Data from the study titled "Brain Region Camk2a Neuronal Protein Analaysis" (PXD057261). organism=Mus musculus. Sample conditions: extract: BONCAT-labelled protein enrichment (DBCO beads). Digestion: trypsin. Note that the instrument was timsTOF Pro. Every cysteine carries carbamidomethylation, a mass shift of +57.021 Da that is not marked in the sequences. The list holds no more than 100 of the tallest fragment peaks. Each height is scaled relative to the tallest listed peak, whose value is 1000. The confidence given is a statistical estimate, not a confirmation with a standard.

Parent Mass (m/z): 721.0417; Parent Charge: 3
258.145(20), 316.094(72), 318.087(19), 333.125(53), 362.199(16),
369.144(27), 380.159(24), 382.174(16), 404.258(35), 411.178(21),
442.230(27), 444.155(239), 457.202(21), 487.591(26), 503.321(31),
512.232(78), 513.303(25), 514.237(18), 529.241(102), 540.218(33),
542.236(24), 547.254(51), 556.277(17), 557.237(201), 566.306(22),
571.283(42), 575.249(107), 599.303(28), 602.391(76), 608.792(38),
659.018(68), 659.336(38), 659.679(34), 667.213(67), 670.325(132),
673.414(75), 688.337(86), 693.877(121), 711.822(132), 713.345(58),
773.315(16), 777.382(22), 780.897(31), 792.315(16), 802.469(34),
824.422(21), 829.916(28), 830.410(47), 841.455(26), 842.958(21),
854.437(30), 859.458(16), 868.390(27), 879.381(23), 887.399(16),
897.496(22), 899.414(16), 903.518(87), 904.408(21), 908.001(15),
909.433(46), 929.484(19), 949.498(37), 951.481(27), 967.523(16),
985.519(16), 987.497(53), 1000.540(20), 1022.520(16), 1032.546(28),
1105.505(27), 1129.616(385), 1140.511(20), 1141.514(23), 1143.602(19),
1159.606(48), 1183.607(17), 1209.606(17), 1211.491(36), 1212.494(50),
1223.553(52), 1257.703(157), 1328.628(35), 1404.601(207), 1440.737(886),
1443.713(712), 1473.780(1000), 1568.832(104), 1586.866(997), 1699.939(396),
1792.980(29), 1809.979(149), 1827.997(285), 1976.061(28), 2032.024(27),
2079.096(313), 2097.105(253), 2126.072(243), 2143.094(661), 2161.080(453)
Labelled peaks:
- 404.26: y3
- 503.32: y4
- 602.39: y5
- 673.41: y6
- 802.47: y7
- 903.52: y8
- 1032.55: y9
- 1129.62: y10
- 1257.70: y11
- 693.88: y12²⁺
- 1473.78: y13
- 1586.87: y14
- 1699.94: y15
- 1828.00: y16
- 659.02: y17³⁺
- 2032.02: y18
- 575.25: b5
- 688.34: b6
- 904.41: b8
- 829.92: b15²⁺
- 258.15: y2-H2O
- 1568.83: y14-H2O
- 1809.98: y16-H2O
- 316.09: b3-H2O
- 444.16: b4-H2O
- 557.24: b5-H2O
- 670.33: b6-H2O
- 887.40: b8-NH3
- 556.28: b10-H2O²⁺
- 547.25: a5
- 333.13: int(GM[Oxidation]Q)
- 442.23: int(SEKP)
Call: EGM[Oxidation]QLISEKPETEAVVKEK, 99%
Modifications: oxidation on M3 | Theoretical neutral mass: 2160.0984 Da | Share of listed intensity explained: 48% | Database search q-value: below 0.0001 | From protein: Spectrin beta chain, non-erythrocytic 1 (Sptbn1, Q62261) | Measured neutral mass: 2160.103 Da